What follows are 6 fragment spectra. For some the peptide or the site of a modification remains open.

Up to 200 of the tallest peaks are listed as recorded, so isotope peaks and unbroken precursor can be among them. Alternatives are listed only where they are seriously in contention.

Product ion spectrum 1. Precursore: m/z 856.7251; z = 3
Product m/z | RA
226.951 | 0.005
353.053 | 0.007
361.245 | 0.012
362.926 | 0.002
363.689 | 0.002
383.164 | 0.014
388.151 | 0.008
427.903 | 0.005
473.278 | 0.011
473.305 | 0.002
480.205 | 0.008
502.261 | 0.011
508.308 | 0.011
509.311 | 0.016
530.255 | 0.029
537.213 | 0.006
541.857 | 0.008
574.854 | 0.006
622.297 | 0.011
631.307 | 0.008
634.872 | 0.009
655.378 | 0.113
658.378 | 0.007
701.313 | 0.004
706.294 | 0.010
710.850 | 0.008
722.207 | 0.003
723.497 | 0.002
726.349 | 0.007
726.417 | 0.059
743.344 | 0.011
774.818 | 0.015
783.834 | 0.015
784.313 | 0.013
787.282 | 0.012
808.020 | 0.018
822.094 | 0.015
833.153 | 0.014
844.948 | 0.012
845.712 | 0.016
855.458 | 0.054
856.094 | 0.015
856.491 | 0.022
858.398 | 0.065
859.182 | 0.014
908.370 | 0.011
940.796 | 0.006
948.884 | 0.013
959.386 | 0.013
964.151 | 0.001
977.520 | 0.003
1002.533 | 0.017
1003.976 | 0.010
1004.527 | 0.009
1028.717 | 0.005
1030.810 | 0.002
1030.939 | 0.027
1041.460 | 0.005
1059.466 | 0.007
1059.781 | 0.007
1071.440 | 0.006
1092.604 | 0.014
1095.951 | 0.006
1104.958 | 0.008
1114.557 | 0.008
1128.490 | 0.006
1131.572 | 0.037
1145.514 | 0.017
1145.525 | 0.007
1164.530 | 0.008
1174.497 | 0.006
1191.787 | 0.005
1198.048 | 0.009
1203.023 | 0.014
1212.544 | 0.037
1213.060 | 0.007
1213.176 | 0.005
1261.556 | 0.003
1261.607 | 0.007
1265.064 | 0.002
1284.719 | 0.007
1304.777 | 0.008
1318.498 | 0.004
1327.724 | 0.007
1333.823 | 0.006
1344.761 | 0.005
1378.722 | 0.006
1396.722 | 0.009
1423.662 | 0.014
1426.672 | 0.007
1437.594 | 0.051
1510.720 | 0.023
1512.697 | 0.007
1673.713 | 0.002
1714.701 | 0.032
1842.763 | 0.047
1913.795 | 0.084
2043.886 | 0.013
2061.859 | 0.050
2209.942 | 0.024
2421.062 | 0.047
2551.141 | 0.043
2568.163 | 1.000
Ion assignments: 361.245 y2; 508.308 y3; 655.378 y4; 726.417 y5; 1002.533 y7; 1131.572 y8; 1423.662 y10; 1510.720 y11; 959.386 b9; 480.205 b9 2+; 1145.514 b11; 1437.594 b13; 783.834 b14 2+; 1842.763 b16; 1913.795 b17; 1030.939 b18 2+; 1114.557 y8-NH3; 622.297 y9-NH3 2+; 1128.490 b11-NH3; 774.818 b14-H2O 2+; 948.884 b17-NH3 2+; 1095.951 b19-NH3 2+; 1203.023 b20-NH3 2+; 2568.163 parent
Assignment: ELDKN(+0.98)GDGEVSYEEFEAFFK(+86.04)K (low, 40%)
Precursor neutral mass: 2567.153 Da

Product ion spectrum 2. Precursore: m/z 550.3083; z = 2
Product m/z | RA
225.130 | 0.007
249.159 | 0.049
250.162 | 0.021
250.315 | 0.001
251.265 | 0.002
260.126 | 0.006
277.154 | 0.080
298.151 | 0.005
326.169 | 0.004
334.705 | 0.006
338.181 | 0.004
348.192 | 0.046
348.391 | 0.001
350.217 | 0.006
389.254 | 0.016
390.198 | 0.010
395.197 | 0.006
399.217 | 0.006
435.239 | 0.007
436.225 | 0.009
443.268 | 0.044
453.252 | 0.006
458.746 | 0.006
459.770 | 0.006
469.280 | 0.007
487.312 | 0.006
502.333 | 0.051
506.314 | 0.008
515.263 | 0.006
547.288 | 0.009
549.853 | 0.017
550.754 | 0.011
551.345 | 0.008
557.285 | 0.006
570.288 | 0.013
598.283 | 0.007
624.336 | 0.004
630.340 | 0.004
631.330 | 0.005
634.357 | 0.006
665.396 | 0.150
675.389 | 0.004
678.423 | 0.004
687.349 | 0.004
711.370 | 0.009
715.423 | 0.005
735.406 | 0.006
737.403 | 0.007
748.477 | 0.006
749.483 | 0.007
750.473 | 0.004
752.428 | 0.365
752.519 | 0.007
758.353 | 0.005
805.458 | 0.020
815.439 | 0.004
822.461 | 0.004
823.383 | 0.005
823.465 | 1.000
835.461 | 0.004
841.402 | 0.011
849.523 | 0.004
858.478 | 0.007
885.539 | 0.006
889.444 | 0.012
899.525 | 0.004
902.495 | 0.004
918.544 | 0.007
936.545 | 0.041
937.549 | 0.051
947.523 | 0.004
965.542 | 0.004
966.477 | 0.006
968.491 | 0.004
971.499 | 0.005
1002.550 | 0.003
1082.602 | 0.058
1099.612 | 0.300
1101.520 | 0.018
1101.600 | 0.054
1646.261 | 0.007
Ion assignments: 389.254 y2; 502.333 y3; 665.396 y4; 752.428 y5; 823.465 y6; 936.545 y7; 277.154 b2; 348.192 b3; 598.283 b5; 711.370 b6; 735.406 y5-NH3; 805.458 y6-H2O; 918.544 y7-H2O; 459.770 y7-H2O 2+; 249.159 a2; 570.288 a5; 1099.612 parent
Assignment: YLASYLK(+86.04)R (high, 90%)
Chemical formula: C52H82N12O14
Precursor error: -4.8 ppm
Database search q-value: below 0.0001
Precursor neutral mass: 1098.602 Da
Residues whose order the peaks leave open: K7-R8

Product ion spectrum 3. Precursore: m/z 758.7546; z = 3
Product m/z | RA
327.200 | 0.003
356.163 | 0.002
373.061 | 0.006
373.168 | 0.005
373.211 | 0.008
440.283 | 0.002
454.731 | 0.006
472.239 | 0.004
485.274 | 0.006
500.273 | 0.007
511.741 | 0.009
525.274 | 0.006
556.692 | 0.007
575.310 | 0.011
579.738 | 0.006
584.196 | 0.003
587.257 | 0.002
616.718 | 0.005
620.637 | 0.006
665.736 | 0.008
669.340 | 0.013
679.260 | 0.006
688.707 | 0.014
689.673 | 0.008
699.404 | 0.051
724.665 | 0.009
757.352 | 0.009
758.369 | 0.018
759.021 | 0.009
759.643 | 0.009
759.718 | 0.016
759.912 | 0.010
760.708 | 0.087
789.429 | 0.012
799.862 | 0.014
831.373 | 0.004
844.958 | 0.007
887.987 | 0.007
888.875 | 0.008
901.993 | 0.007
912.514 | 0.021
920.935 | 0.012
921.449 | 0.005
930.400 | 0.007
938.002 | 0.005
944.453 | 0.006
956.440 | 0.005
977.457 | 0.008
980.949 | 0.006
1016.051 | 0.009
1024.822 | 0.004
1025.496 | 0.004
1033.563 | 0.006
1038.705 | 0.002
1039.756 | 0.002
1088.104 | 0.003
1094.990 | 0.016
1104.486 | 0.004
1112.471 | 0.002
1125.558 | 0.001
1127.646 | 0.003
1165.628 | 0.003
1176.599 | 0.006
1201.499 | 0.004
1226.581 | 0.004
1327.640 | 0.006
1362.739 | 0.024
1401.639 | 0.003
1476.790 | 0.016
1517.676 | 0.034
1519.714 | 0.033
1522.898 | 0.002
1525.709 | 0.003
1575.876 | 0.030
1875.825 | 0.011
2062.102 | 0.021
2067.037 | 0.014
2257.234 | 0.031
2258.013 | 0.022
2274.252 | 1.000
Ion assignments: 699.404 y6; 912.514 y8; 887.987 y15 2+; 2062.102 y18; 1088.104 y19 2+; 525.274 b10 2+; 1362.739 b12; 1476.790 b13; 1575.876 b14; 2274.252 parent
Assignment: VLSTVHTHSSVK(+86.04)NVPENLVK (very low, 35%)
Precursor neutral mass: 2273.242 Da

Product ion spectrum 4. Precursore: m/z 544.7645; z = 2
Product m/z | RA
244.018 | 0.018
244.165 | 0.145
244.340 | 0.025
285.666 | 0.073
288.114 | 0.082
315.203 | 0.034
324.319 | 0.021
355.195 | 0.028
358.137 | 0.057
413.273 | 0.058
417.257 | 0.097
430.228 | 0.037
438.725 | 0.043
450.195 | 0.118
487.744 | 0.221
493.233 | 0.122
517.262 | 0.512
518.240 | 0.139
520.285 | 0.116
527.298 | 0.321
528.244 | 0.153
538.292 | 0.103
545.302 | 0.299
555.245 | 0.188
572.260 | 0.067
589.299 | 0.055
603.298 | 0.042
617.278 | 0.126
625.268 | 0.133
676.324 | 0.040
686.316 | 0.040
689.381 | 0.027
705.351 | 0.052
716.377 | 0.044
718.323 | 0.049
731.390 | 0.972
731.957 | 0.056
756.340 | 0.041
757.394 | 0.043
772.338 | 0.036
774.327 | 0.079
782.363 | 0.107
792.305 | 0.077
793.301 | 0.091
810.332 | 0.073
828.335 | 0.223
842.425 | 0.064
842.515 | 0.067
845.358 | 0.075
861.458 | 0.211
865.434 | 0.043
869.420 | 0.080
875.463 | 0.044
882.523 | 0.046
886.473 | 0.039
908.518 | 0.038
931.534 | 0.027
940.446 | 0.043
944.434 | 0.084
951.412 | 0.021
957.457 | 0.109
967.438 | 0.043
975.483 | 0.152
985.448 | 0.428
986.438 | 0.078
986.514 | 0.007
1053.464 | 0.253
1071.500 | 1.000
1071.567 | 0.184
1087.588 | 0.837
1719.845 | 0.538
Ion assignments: 244.165 y2; 315.203 y3; 430.228 y4; 517.262 y5; 731.390 y6; 487.744 y8 2+; 358.137 b3; 572.260 b4; 774.327 b6; 845.358 b7; 842.425 y7-H2O; 957.457 y8-NH3; 555.245 b4-NH3; 828.335 b7-NH3
Assignment: NNEK(+86.04)SDAPK (high, 90%)
Chemical formula: C44H73N13O19
Precursor error: -0.1 ppm
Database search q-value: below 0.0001
Protein's organism: Mus musculus
Precursor neutral mass: 1087.514 Da
Residues whose order the peaks leave open: N2-E3, P8-K9

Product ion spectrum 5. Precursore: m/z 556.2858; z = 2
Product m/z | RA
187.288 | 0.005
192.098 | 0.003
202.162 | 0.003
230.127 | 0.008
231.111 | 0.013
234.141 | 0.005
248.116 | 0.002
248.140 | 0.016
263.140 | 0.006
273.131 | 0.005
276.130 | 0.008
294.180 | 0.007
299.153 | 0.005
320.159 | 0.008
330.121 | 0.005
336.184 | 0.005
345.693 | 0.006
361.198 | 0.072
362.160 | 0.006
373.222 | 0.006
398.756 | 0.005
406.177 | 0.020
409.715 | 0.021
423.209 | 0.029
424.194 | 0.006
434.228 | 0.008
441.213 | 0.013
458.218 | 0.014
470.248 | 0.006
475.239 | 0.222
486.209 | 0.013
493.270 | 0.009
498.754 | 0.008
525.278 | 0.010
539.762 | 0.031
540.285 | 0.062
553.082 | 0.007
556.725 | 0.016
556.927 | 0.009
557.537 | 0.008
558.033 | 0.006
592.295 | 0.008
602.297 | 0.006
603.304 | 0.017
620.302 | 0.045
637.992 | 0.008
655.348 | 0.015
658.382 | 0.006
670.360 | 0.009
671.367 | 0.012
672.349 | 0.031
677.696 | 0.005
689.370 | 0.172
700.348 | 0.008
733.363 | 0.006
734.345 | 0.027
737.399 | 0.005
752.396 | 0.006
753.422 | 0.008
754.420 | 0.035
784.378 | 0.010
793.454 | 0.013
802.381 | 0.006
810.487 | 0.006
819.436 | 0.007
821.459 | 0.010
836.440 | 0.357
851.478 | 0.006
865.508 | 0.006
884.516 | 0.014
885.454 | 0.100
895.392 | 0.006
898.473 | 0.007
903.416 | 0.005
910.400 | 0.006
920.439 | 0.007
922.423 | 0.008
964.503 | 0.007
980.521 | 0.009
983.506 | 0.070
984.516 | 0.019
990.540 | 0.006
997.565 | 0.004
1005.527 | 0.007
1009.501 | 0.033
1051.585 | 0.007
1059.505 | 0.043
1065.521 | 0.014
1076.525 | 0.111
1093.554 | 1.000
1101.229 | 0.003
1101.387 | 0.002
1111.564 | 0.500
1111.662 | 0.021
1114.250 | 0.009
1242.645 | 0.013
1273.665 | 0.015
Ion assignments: 361.198 y2; 475.239 y3; 689.370 y4; 836.440 y5; 983.506 y6; 276.130 b2; 458.218 y3-NH3; 672.349 y4-NH3; 406.177 b3-NH3; 620.302 b4-NH3; 733.363 b5-H2O; 734.345 b5-NH3; 248.140 a2; 1111.564 parent; 984.516 y6 13C
Assignment: QFFK(+86.04)NWR (high, 90%)
Chemical formula: C54H74N14O12
Precursor error: -3.6 ppm
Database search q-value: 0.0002
Precursor neutral mass: 1110.557 Da
Residues whose order the peaks leave open: W6-R7

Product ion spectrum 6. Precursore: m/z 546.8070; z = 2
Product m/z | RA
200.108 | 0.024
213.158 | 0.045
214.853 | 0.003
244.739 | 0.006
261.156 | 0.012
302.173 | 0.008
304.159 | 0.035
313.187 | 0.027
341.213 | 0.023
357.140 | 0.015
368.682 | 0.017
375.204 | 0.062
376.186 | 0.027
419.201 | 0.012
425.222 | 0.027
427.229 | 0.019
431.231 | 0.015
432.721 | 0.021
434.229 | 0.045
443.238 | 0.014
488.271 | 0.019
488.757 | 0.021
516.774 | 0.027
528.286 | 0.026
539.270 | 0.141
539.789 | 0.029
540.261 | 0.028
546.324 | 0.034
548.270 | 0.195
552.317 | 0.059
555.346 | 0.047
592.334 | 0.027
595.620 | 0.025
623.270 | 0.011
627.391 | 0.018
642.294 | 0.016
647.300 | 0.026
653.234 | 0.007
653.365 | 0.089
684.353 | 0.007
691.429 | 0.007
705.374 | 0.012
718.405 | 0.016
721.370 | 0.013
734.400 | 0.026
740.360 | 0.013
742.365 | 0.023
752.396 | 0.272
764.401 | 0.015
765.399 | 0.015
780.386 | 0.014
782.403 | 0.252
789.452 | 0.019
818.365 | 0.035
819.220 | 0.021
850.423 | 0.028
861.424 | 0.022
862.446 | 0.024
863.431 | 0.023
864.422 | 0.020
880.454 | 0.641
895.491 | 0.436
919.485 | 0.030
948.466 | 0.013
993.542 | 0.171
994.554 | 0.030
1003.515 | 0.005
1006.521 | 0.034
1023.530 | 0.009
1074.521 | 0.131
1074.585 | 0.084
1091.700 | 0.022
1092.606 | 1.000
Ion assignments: 304.159 y2; 375.204 y3; 752.396 y5; 880.454 y6; 993.542 y7; 213.158 b2; 341.213 b3; 555.346 b4; 718.405 b5; 789.452 b6; 862.446 y6-H2O; 863.431 y6-NH3; 488.271 y7-H2O 2+; 488.757 y7-NH3 2+; 1092.606 parent; 994.554 y7 13C
Assignment: VLQK(+86.04)YAER (high, 90%)
Chemical formula: C49H81N13O15
Precursor error: +1.8 ppm
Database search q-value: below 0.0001
Protein's organism: Mus musculus
Precursor neutral mass: 1091.599 Da
Residues whose order the peaks leave open: E7-R8

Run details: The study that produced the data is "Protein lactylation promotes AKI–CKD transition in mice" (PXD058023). Biological source: Mus musculus. Proteolysis was carried out with trypsin. Measurements were performed with timsTOF Pro as the instrument. Multiply charged fragments may be listed at their singly charged m/z, since the data were charge-deconvoluted.